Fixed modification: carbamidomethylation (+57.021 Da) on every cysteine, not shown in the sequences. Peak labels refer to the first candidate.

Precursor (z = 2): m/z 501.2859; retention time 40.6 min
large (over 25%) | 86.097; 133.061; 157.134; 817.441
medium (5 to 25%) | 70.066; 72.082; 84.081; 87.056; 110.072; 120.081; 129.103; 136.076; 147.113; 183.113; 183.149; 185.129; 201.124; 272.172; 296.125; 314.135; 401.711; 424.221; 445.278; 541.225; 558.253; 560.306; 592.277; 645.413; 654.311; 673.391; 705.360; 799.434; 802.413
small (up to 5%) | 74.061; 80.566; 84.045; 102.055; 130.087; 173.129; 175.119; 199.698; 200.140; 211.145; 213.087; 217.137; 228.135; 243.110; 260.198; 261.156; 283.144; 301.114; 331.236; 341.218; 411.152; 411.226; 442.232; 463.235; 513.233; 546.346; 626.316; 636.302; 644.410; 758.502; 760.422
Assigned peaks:
ion	m/z
immonium K-NH3	84.081
immonium L/I	86.097
immonium N	87.056
y1-H2O	129.103
y1-NH3	130.087
y1	147.113
a2	157.134
internal SL-CO	173.129
internal SL-H2O	183.113
b2	185.129
internal SL	201.124
y2	260.198
internal DNA	301.114
y3	331.236
y4	445.278
y5	560.306
b7-NH3	654.311
y6	673.391
y7	760.422
y8-H2O	799.434
y8	817.441
Likeliest peptide: AIGSLDNALK, 0.99
Molecular formula: C43H76N12O15; Theoretical neutral mass: 1000.5553 Da; Precursor error: +1.9 ppm; Intensity explained: 56%; Bond coverage: 8 of 9; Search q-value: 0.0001; Protein: Flagellin (flaB, A0A0B7GXE1); Position in protein: 198-207

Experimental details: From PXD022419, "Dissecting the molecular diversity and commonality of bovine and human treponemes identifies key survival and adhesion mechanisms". Experimental condition: organism: Treponema phagedenis; material: cell pellet. Protease for the digest: trypsin. For these measurements the instrument was Q Exactive.